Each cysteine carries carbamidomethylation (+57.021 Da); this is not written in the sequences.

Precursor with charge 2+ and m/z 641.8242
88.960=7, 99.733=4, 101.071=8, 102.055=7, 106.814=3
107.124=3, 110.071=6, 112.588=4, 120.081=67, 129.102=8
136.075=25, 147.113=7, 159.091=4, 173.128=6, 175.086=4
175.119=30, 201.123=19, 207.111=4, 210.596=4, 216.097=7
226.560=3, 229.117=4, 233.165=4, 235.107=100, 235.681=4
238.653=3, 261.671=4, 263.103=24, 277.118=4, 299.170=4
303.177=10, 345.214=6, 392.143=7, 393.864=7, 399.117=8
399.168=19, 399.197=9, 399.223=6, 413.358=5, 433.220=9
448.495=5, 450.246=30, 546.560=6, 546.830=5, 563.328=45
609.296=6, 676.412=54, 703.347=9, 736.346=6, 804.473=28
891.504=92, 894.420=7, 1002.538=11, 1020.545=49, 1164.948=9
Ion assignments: 175.119 = y1; 303.177 = y2; 450.246 = y3; 563.328 = y4; 676.412 = y5; 804.473 = y6; 891.504 = y7; 1020.545 = y8; 263.103 = b2; 392.143 = b3; 433.220 = y3-NH3; 1002.538 = y8-H2O; 235.107 = a2; 216.097 = internal-SQ; 277.118 = internal-FE; 101.071 = Q immonium; 102.055 = E immonium; 120.081 = F immonium
Shortlist:
1) DFESQLLFQR (confidence 0.99)
Modifications: none | Mass error: -1.2 ppm | Matched intensity: 70% | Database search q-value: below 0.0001 | Source protein: LTD domain-containing protein (A0A5K4FFR4) | Position in protein: 352-361 | Taxon: Schistosoma mansoni | Observed mass: 1281.634 Da | Residues the ladder does not order: D1-F2

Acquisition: This one is from Schistosoma mansoni. The sample: material: esophageal fragment of adult worm; time: adult, 45 days after mouse infection. The digest was prepared with trypsin. Instrument | Q Exactive HF.